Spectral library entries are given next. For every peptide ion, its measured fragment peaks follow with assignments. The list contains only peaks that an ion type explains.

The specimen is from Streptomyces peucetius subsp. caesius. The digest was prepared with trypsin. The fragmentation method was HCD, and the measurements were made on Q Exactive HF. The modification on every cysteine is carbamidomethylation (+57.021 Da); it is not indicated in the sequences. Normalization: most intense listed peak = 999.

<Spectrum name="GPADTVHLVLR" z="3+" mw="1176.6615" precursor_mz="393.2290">
<x>86.097 110.072 127.087 155.082 175.119 223.156 251.151 270.110 288.120 288.203 319.211 387.271 419.267 476.781 500.356 512.302 637.414</x>
<i>855 679 999 433 532 200 136 165 120 150 540 405 158 117 627 194 801</i>
<ion>"immonium L/I" "immonium H" "a2" "b2" "y1" "internal-HL-CO" "internal-HL" "internal-ADT-H2O" "internal-ADT" "y2" "y5^2" "y3" "y7^2" "y8^2" "y4" "y9^2" "y5"</ion>
</Spectrum>
Estimated confidence: 0.99

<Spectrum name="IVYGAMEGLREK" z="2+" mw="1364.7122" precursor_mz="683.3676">
<x>102.055 129.103 130.087 136.076 147.113 185.165 193.097 213.160 221.093 292.131 495.756 577.289 602.364 626.820 731.405 862.440 933.482 990.505 1153.568</x>
<i>66 278 84 501 97 999 222 424 186 197 96 481 283 87 234 263 189 494 754</i>
<ion>"immonium E" "y1-H2O" "y1-NH3" "immonium Y" "y1" "a2" "internal-YG-CO" "b2" "internal-YG" "internal-YGA" "y9^2" "y10^2" "y5" "y11^2" "y6" "y7" "y8" "y9" "y10"</ion>
</Spectrum>
Estimated confidence: 0.99

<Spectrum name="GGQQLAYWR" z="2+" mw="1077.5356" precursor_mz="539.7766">
<x>84.045 86.097 87.056 101.071 115.051 136.076 158.093 159.092 175.119 186.087 243.109 257.125 344.171 361.198 524.263 595.300 708.384 819.417 836.440</x>
<i>443 895 178 947 450 472 134 174 901 151 376 109 186 352 482 999 735 118 373</i>
<ion>"immonium Q-NH3" "immonium L/I" "a2" "immonium Q" "b2" "immonium Y" "y1-NH3" "immonium W" "y1" "internal-GQ" "b3" "internal-QQ" "y2-NH3" "y2" "y3" "y4" "y5" "y6-NH3" "y6"</ion>
</Spectrum>
Estimated confidence: 0.99

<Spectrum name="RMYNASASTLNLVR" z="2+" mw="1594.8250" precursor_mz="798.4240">
<x>136.076 157.109 158.092 175.119 228.134 257.161 539.261 789.417 789.908 794.360 960.550 964.432 982.445 1209.576 1294.660 1308.696 1322.641 1393.721 1394.734 1421.717 1439.727</x>
<i>87 126 119 850 76 102 96 160 999 74 124 80 93 197 80 128 96 136 147 199 151</i>
<ion>"immonium Y" "y1-H2O" "y1-NH3" "y1" "internal-LN" "y2-NH3" "b10-H2O^2" "parent-H2O^2" "parent-NH3^2" "b7" "y9" "b9-H2O" "b9" "b11" "a12" "y12" "b12" "a13" "a13 isotope" "b13" "y13"</ion>
</Spectrum>
Estimated confidence: 0.99